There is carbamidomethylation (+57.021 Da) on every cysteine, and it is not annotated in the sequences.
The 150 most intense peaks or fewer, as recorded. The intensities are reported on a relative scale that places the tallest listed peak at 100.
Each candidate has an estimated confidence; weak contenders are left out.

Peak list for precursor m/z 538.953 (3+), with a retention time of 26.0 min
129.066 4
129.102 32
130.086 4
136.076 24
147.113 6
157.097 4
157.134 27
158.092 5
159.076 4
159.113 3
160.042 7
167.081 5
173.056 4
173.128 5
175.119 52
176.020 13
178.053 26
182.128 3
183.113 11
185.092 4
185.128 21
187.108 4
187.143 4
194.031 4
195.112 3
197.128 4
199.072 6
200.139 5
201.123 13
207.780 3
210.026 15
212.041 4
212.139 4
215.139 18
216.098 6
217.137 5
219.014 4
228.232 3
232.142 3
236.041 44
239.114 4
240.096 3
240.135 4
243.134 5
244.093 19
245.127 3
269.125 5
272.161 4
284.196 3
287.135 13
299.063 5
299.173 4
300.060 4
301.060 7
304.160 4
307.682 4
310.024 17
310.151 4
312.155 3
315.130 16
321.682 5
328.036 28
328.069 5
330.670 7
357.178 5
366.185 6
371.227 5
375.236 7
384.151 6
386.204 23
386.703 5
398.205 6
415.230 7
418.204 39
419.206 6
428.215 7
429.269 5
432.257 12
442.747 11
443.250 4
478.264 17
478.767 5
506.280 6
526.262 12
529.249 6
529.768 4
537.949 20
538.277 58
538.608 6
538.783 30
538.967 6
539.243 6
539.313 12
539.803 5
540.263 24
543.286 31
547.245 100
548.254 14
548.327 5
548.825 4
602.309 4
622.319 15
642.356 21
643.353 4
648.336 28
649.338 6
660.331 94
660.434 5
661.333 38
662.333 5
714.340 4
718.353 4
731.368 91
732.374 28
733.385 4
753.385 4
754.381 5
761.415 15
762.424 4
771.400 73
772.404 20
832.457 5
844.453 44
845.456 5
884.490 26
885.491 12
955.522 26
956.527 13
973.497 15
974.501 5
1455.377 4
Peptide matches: {"KSAQQVEIALENER": "98%"}
Mods: none | Chemical formula: C67H115N21O25 | Share of listed intensity explained: 57% | Backbone bonds with an ion: 10 of 13 | Protein match: cAMP-inducible prespore protein D7 (D7, P54682) | Organism: Dictyostelium discoideum | Neutral mass: 1613.837 Da
Peak annotations: y1 +R at 175.12, y2 +E at 304.16, y3 +N at 418.20, y4 +E at 547.25, y5 +L at 660.33, y5++ at 330.67, y6 +A at 731.37, y6++ at 366.19, y7 +I at 844.45, y8 +E at 973.50, b4 at 415.23, b5 +Q at 543.29, b6 +V at 642.36, b6++ at 321.68, b7 +E at 771.40, b7++ at 386.20, b8 +I at 884.49, b8++ at 442.75, b9 +A at 955.52, b9++ at 478.26, y1-NH3 at 158.09, y2-NH3 at 287.14, y6-NH3 at 714.34, y6-H2O++ at 357.18, b4-NH3 at 398.21, b5-NH3 at 526.26, b7-H2O at 753.39, b7-NH3 at 754.38, int IA-CO at 157.13, int SA at 159.08, int IA at 185.13, int EI-CO at 215.14, int EN-CO at 216.10, int EI at 243.13, int EN at 244.09, int ALEN at 428.22, b7++ isotope at 386.70, y3 isotope at 419.21, b8++ isotope at 443.25, b9++ isotope at 478.77, y5 isotope at 661.33, y5 2nd isotope at 662.33, y6 isotope at 732.37, b7 isotope at 772.40, y7 isotope at 845.46, b8 isotope at 885.49, b9 isotope at 956.53, y8 isotope at 974.50

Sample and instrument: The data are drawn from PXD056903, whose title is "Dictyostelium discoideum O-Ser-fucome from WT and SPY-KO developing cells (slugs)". Biological source: Dictyostelium discoideum. Experimental condition: strain: AX3; genotype: wild type; treatment: immunoprecipitation with anti-O-Ser-fucose antibody; extract: anti-FOS immunoprecipitate. Digestion enzyme: trypsin. Acquisition: HCD on Q Exactive Plus.